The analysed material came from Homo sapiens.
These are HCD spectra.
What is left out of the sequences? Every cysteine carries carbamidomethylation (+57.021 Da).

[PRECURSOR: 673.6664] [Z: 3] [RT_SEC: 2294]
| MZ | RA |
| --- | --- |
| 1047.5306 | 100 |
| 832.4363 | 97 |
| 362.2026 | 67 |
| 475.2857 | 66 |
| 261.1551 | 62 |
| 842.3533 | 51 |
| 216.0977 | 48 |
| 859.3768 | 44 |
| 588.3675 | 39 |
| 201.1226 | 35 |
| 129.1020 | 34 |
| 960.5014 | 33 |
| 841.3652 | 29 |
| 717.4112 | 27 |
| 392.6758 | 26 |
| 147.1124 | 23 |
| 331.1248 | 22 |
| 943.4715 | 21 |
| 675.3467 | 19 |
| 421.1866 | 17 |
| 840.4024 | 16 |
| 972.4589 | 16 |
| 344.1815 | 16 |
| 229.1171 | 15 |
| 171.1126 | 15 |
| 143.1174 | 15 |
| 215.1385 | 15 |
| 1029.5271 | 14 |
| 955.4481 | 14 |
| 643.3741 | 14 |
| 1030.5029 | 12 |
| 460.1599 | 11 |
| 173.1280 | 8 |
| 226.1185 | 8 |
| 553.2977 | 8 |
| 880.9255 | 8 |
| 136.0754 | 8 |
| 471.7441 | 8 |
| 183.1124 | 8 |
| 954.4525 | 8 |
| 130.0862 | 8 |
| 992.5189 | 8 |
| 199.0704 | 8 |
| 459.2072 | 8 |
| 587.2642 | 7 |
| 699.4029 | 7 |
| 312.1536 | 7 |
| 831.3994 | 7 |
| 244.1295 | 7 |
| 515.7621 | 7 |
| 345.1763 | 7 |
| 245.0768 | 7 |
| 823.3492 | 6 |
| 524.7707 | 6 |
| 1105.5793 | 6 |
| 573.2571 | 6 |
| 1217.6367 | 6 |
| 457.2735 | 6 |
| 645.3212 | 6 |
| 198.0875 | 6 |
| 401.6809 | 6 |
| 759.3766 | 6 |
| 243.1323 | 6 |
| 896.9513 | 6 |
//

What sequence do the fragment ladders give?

Taking the precursor at m/z 673.6664 with its charge of 3+, we get a neutral mass of 2017.977 Da.

Beginning at water plus a proton (19.018), read the y ions from the C-terminus:
y1 147.1124: +128.0946 = K
y2 261.1551: +114.0427 = N
y3 362.2026: +101.0475 = T
y4 475.2857: +113.0831 = L/I
y5 588.3675: +113.0818 = L/I
y6 717.4112: +129.0437 = E
y7 832.4363: +115.0251 = D
y8 960.5014: +128.0651 = Q
y9 1047.5306: +87.0292 = S
y11 1217.6367: +170.1061 = perhaps A + V, or G + L/I (order unknown)
From the end of the y ladder to the whole peptide (MH+): 801.35 = a gap of unknown composition

Stepping through the b ions from the N-terminus, beginning from a proton (1.007):
b2 201.1226: +200.1153 = perhaps L/I + S, or T + V (order unknown)
b4 459.2072: +258.0846 = maybe E + E
b5 587.2642: +128.0570 = Q
b? 859.3768: +272.1126 = a gap of unknown composition
b? 972.4589: +113.0821 = L/I

Between the cleavages of b 587.2642 and y 1217.6367, by the precursor mass: 215.09 = perhaps N + T, or Q + S (order unknown)
Between the cleavages of b 859.3768 and y 1217.6367, by the precursor mass: 57.02 = G

From these steps alone: [200.1153 Da][258.0846 Da]Q[215.09 Da]GLSQDELLTNK. Any L could be I.

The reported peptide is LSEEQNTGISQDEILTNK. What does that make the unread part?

200.1153 = LS (calculated 200.116)
258.0846 = EE (calculated 258.085)
215.09 = NT (calculated 215.091)
The whole peptide comes to 2017.980 Da, against 2017.977 measured.

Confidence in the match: secure
Peak labels:
- 1047.5306: y9
- 832.4363: y7
- 362.2026: y3
- 475.2857: y4
- 261.1551: y2
- 842.3533: b8-NH3
- 216.0977: int(NT)
- 859.3768: b8
- 588.3675: y5
- 201.1226: b2
- 129.1020: y1-H2O
- 960.5014: y8
- 841.3652: b8-H2O
- 717.4112: y6
- 147.1124: y1
- 331.1248: int(SQD)
- 943.4715: y8-NH3
- 972.4589: b9
- 171.1126: int(GI)
- 143.1174: int(GI-CO)
- 215.1385: int(LT)
- 1029.5271: y9-H2O
- 1030.5029: y9-NH3
- 173.1280: a2
- 471.7441: y8-H2O++
- 183.1124: b2-H2O
- 954.4525: b9-H2O
- 130.0862: y1-NH3
- 459.2072: b4
- 587.2642: b5
- 699.4029: y6-H2O
- 312.1536: b3-H2O
- 244.1295: y2-NH3
- 345.1763: y3-NH3
- 245.0768: int(DE)
- 1217.6367: y11
- 457.2735: y4-H2O
- 198.0875: int(NT-H2O)
- 243.1323: int(EI)